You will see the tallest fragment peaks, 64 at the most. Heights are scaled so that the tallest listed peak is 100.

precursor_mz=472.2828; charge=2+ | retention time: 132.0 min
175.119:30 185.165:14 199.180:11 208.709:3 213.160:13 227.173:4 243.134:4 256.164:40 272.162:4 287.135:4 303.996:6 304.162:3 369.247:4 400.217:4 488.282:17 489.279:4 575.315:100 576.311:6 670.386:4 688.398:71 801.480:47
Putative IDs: {"AALLM[Oxidation]PRR": 0.80}
What each peak is: 175.119: y1 | 575.315: y4 | 688.398: y5 | 801.480: y6 | 256.164: b3 | 369.247: b4

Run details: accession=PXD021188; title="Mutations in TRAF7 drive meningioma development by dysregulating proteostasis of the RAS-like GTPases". Species sampled: Homo sapiens. Conditions of this sample: material: primary meningeal cells; extract: tryptic digest, total proteome. Proteins were subjected to digestion with trypsin. Run on Q Exactive HF.